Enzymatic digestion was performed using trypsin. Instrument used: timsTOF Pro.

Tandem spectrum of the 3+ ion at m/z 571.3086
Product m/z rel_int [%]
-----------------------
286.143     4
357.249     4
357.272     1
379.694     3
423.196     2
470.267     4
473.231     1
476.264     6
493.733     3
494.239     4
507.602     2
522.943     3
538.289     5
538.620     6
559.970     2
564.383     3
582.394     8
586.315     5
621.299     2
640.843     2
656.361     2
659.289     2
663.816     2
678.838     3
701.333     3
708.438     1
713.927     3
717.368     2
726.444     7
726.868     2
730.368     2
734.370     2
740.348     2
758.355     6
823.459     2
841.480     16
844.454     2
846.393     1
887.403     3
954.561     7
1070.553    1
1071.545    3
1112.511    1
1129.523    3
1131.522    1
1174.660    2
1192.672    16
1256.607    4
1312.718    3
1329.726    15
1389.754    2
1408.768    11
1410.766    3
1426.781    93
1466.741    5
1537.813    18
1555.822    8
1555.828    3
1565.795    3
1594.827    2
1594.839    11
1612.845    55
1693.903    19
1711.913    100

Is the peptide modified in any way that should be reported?
No.

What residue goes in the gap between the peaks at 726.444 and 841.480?
Gap 115.036: aspartate (D), residue mass 115.027.

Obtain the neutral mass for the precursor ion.
Applying (m/z − 1.00728) × 3 yields 1710.904 Da.

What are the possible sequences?
VGEPHTHLDGSPKPLK
Match confidence: near certain

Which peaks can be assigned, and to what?
357.25 = y3 | 582.39 = y5 | 726.44 = y7 | 841.48 = y8 | 954.56 = y9 | 1192.67 = y11 | 1329.73 = y12 | 1426.78 = y13 | 476.26 = y13+++ | 1555.82 = y14 | 1612.85 = y15 | 538.29 = y15+++ | 286.14 = b3 | 621.30 = b6 | 758.36 = b7 | 493.73 = b9++ | 726.87 = b14++ | 1565.80 = b15 | 708.44 = y7-H2O | 823.46 = y8-H2O | 1174.66 = y11-H2O | 1312.72 = y12-NH3 | 656.36 = y12-H2O++ | 1408.77 = y13-H2O | 1537.81 = y14-H2O | 1594.84 = y15-H2O | 740.35 = b7-H2O | 1112.51 = b11-H2O | 1711.91 = prec | 423.20 = HLDG internal | 701.33 = PHTHLD internal | 538.62 = y15+++ iso1